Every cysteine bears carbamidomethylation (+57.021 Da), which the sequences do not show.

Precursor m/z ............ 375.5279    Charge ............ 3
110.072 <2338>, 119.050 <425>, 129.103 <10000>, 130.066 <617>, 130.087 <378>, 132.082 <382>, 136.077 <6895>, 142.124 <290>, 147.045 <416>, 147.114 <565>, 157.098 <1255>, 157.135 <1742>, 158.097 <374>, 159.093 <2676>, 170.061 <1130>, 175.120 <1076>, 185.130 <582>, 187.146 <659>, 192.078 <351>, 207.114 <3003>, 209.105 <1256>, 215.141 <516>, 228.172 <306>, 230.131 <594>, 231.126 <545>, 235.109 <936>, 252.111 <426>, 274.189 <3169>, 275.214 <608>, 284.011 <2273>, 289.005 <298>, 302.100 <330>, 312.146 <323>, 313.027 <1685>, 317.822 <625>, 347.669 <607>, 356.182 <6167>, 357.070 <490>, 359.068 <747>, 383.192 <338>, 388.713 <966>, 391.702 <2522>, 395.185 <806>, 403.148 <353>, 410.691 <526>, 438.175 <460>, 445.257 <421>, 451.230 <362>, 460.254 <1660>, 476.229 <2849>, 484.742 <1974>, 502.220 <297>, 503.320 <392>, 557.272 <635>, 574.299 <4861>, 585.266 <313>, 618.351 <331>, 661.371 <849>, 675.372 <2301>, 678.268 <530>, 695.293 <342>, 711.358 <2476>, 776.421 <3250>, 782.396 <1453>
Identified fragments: {"175.120": "y1", "274.189": "y2", "460.254": "y4", "574.299": "y5", "711.358": "y6", "356.182": "y6^2", "782.396": "y7", "391.702": "y7^2", "484.742": "y8^2", "157.098": "b2", "557.272": "y5-17", "347.669": "y6-17^2", "383.192": "y7-17^2", "476.229": "y8-17^2", "129.103": "a2", "209.105": "internal AH", "252.111": "internal HN", "395.185": "internal WAH", "438.175": "internal HNGE", "110.072": "H immonium", "159.093": "W immonium"}
Interpretation: GVWAHNGEVR
P(correct): 99%
Calculated mass: 1123.5523 Da
Precursor error: +8.5 ppm
Order not shown by the fragments: G1-V2, G7-E8

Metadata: The biological material was derived from Homo sapiens. The peptide ions were fragmented by HCD.